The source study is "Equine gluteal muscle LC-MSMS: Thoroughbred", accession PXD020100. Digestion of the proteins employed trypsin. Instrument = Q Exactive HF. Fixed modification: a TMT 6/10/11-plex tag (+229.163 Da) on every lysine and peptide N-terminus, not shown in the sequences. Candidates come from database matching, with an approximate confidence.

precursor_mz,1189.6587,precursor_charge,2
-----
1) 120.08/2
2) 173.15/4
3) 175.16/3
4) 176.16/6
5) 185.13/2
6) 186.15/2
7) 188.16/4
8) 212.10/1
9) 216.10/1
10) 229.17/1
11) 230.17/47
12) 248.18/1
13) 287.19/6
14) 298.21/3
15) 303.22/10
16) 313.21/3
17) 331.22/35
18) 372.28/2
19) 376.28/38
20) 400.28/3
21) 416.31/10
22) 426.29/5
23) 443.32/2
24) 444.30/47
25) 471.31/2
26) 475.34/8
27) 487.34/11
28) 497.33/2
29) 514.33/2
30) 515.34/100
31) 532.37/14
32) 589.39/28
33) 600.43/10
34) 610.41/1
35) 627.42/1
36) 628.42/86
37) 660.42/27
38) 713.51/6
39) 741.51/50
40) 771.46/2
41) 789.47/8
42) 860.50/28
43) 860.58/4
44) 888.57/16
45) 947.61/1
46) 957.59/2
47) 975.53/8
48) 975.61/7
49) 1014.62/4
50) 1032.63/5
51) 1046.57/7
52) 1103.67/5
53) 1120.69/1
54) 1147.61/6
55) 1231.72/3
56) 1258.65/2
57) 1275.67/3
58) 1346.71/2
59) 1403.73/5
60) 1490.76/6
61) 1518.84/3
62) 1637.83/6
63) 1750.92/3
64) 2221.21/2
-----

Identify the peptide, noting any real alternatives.
TLALLFSGAQTADAEAGGVK
Confidence in the match: 0.99

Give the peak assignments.
Imm-F = 120.08, int(LA) = 185.13, int(SGA) = 216.10, tag ion = 230.17, int(LAL) = 298.21, a1 = 303.22, b1 = 331.22, y1 = 376.28, a2 = 416.31, b2-H2O = 426.29, b2 = 444.30, y2 = 475.34, a3 = 487.34, b3-H2O = 497.33, b3 = 515.34, y3 = 532.37, y4 = 589.39, a4 = 600.43, b4-H2O = 610.41, b4 = 628.42, y5 = 660.42, a5 = 713.51, b5 = 741.51, y6-H2O = 771.46, y6 = 789.47, y7 = 860.50, a6 = 860.58, b6 = 888.57, a7 = 947.61, b7-H2O = 957.59, y8 = 975.53, b7 = 975.61, b8-H2O = 1014.62, b8 = 1032.63, y9 = 1046.57, b9 = 1103.67, y10 = 1147.61, b10 = 1231.72, y11-NH3 = 1258.65, y11 = 1275.67, y12 = 1346.71, y13 = 1403.73, y14 = 1490.76, b13 = 1518.84, y15 = 1637.83, y16 = 1750.92

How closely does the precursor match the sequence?
The calculated value is m/z 1189.6702, and the resulting error is -9.7 ppm.

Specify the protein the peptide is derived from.
Myosin-2 (MYH2, Q8MJV1), residues 617 to 636; the same sequence is also encoded elsewhere (other genes: 1).

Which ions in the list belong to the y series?
y1, y2, y3, y4, y5, y6, y7, y8, y9, y10, y11, y12, y13, y14, y15 and y16.